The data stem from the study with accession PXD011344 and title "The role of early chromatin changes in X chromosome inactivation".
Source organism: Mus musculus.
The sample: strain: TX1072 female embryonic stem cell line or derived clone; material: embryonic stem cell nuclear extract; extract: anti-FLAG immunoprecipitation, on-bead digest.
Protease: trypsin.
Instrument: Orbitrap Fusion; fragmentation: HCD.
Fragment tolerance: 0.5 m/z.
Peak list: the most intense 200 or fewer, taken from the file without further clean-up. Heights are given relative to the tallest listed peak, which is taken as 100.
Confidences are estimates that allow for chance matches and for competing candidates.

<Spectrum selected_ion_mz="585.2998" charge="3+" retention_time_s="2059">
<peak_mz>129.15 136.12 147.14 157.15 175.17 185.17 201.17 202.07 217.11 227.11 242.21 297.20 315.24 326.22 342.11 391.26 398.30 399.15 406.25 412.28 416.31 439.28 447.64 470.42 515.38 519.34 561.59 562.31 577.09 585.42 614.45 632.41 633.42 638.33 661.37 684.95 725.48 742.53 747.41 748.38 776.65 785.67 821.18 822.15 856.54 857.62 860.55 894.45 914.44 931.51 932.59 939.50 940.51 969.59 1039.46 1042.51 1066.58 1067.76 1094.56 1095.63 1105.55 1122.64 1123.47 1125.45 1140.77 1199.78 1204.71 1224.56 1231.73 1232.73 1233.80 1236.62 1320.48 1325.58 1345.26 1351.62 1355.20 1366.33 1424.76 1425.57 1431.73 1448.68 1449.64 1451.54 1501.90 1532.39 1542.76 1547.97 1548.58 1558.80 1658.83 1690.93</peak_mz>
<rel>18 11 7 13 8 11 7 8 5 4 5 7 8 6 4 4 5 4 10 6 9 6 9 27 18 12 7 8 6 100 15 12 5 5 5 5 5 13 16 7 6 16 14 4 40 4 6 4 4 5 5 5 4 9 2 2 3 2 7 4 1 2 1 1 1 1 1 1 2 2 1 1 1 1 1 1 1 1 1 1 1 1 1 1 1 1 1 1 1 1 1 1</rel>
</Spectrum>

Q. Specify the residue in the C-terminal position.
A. Arginine, symbol R.

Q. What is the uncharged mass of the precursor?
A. Take the m/z, subtract 1.00728, multiply what remains by 3, and you get 1752.878 Da.

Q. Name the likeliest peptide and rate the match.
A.
* LASNHHYALDLICQR (prob. 0.99)

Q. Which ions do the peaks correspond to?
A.
* 175.17 = y1
* 406.25 = y3
* 519.34 = y4
* 632.41 = y5
* 747.41 = y6
* 860.55 = y7
* 931.51 = y8
* 1094.56 = y9
* 1231.73 = y10
* 684.95 = y11^2+
* 785.67 = y13^2+
* 821.18 = y14^2+
* 185.17 = b2
* 412.28 = b7^2+
* 894.45 = b8
* 447.64 = b8^2+
* 1122.64 = b10
* 614.45 = y5-H2O
* 776.65 = y13-H2O^2+
* 1105.55 = b10-NH3
* 157.15 = a2 or y1-H2O
* 136.12 = imm. Y
* 633.42 = y5 isotope
* 748.38 = y6 isotope
* 1095.63 = y9 isotope
* 1123.47 = b10 isotope
* 1232.73 = y10 isotope

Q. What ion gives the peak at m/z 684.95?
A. It is y11^2+ at m/z 684.95: the last 11 residues (HHYALDLICQR), charge 2+.

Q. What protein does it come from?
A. Mcf.2 transforming sequence (Mcf2, Q8BLE2), residues 388 to 402.

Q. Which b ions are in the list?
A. b2, b7, b8 and b10.

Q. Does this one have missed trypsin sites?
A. Zero missed sites.